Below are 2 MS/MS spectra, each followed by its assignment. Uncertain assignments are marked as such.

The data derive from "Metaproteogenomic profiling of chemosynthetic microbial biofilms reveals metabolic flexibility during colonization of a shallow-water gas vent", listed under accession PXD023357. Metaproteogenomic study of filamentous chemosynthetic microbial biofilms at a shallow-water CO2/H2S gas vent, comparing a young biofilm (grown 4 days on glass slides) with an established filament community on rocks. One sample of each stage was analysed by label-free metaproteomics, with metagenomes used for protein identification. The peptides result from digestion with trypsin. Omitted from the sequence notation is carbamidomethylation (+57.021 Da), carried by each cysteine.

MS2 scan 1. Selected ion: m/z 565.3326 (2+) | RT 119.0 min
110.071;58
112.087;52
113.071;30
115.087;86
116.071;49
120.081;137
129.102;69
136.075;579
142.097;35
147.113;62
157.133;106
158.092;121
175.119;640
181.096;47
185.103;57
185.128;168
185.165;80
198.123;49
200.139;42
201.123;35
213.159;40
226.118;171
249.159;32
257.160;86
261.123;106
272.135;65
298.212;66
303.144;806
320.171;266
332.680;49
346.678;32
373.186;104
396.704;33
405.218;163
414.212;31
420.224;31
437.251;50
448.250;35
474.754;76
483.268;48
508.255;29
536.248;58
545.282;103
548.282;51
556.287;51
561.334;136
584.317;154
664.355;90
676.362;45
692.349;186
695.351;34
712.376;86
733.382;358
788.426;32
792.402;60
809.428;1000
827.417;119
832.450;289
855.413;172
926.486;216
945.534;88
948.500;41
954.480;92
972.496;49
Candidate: LAIVGDIVSSR
Confidence in the match: tentative
Not ruled out: IAIVGDIVSSR - tentative
Peak annotations (best match): y1 (175.119), y4 (448.250), y5 (561.334), y6 (676.362), y7 (733.382), y8 (832.450), y9 (945.534), b2 (185.128), b3 (298.212), y1-NH3 (158.092), a2 (157.133), imm R-NH3 (112.087)

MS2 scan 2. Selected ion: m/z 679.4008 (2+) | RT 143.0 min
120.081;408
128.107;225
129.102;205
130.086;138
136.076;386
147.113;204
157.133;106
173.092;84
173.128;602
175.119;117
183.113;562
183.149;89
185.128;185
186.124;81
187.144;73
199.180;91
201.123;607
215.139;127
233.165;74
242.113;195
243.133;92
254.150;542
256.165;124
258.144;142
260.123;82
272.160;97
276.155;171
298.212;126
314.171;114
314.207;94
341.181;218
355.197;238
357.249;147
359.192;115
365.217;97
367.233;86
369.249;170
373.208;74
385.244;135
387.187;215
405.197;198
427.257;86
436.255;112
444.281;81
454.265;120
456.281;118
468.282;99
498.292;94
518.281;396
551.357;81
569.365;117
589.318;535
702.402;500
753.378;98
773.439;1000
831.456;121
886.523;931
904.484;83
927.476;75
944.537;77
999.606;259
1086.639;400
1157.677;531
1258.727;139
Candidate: KETLALIAEIEK
Confidence in the match: fair
Not ruled out: KETLALIAIEEK - speculative
Peak annotations (best match): y1 (147.113), y2 (276.155), y4 (518.281), y5 (589.318), y6 (702.402), y8 (886.523), y9 (999.606), b2 (258.144), b3 (359.192), b7²⁺ (385.244), y1-H2O (129.102), y1-NH3 (130.086), b3-H2O (341.181), b4-H2O (454.265), internal LAL (298.212), internal IAE (314.171), internal ALIA (369.249), internal LIAE (427.257)